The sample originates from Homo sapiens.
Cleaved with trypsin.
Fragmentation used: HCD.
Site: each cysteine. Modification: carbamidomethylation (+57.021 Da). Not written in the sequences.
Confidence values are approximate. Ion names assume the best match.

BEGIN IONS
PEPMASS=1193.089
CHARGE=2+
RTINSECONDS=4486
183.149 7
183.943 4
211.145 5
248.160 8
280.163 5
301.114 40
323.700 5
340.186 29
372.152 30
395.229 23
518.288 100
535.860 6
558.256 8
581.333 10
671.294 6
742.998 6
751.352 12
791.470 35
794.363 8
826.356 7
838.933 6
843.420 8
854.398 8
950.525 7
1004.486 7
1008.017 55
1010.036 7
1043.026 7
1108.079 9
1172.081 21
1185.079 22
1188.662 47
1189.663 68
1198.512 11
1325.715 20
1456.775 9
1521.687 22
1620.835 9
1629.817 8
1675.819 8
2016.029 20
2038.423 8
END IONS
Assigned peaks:
248.160  y2
395.229  y3
581.333  y5
791.470  y7
1188.662  y12
1325.715  y13
1456.775  y14
1043.026  y20++
301.114  b2
372.152  b3
340.186  int(PLE)
558.256  int(PLEMS)
1189.663  y12 M+1
Proposed peptide: [Carbamyl]-EQAPLEMSMHPAASAPLSVFTK, probable, 90%
PTMs: carbamylation on the N-terminus
Intensity explained: 45%
Species: Homo sapiens